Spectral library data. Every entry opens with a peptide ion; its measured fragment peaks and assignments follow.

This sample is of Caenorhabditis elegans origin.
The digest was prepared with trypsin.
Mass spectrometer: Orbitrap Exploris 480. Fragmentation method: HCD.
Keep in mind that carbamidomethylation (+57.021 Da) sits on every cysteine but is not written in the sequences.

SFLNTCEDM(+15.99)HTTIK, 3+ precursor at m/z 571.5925
120.080 15 immonium F
129.101 8 y1-H2O
129.113 3
130.086 4 y1-NH3
133.042 3 immonium C(cam)
140.080 3
147.112 12 y1
158.091 4
162.090 4
175.118 13
183.112 3
187.107 8
188.102 3
200.138 2
207.112 79 a2
211.106 3
212.138 6
216.098 3
218.148 3
228.134 6
230.149 3
233.164 3
235.107 19 b2
254.151 3
255.144 100
260.197 4 y2
272.170 22
282.179 9
300.190 3
329.181 3 LNT internal
368.229 12
385.251 5
436.255 7
454.262 8
462.288 4 y4
466.230 3
472.280 4
525.346 3
529.332 4
535.322 3
536.316 3
541.343 6
553.342 27
554.333 23
555.325 4
575.747 4 y9++
576.239 3
594.266 4 y10-CH4SO++
617.257 3 y10-H2O++
626.262 8 y10++
651.286 4 y11-CH4SO++
674.285 3 y11-H2O++
674.780 6 y11-NH3++
683.289 10 y11++
699.326 3
707.833 2 y12-CH4SO++
731.320 3 y12-NH3++
739.830 5 y12++
740.322 8
861.411 4 y7
990.444 6 y8
1086.478 3 y9-CH4SO
1150.474 4 y9
1251.516 3 y10
Reliability: very high, 99%

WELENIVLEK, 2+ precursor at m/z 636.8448
120.080 72
129.102 26 y1-H2O
130.065 33
147.112 67 y1
159.091 93 immonium W
170.059 76
180.101 28
197.677 26
216.101 50
217.082 32
274.103 70
299.101 31
316.128 47 b2
330.158 28
389.235 40 y3
419.218 42
488.308 29 y4
507.713 24
565.699 27
628.331 30 p-NH3++
698.369 27
715.429 36 y6
738.408 52
745.417 40
804.478 56
829.469 34
844.477 42 y7
885.479 58
917.544 29
957.557 100 y8
1086.596 52 y9
1185.679 32
Reliability: very high, 99%

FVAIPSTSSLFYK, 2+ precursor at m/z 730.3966
120.080 22 immonium F
129.102 5 y1-H2O
132.369 5
151.480 6
157.133 11
187.143 5
219.148 41 a2
247.143 59 b2
318.180 90 b3
384.712 4
387.821 4
395.072 4
403.270 14
408.478 4
424.178 4
457.247 6 y3
515.264 13 y9++
570.327 5 y4
616.339 57
740.239 5
883.421 4
932.472 5 y8
988.079 5
1029.521 100 y9
1213.654 17
Reliability: very high, 99%